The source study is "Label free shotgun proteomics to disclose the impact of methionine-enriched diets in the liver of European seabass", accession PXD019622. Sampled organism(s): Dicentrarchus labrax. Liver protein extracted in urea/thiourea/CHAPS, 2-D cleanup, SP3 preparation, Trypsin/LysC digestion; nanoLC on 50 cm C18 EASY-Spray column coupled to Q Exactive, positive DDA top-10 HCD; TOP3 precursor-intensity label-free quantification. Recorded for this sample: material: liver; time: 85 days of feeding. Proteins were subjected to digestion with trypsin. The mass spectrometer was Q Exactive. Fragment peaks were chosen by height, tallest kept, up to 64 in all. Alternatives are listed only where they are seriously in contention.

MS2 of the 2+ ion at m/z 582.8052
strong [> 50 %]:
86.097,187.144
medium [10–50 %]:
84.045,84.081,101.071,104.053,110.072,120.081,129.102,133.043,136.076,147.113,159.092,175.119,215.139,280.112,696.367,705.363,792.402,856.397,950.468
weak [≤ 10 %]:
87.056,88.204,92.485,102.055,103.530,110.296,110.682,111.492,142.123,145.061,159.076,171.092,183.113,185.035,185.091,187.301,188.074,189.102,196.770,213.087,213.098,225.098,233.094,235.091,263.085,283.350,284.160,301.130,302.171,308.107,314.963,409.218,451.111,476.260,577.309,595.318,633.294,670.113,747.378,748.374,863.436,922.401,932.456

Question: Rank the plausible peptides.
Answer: TISASGATGPFR
Match probability: 99%

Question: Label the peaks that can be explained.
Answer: y1 = 175.119, y4 = 476.260, y5 = 577.309, y7 = 705.363, y8 = 792.402, y9 = 863.436, y10 = 950.468, b2 = 215.139, b3 = 302.171, y10-H2O = 932.456, b3-H2O = 284.160, a2 = 187.144, SG internal = 145.061, SA internal = 159.076, Imm-L/I = 86.097, Imm-F = 120.081
Likely interfering peptide: C(cam)FC(cam)TSVYAR (2+), giving b2 = 308.107, y3 = 409.218, y5 = 595.318, y6 = 696.367, y7 = 856.397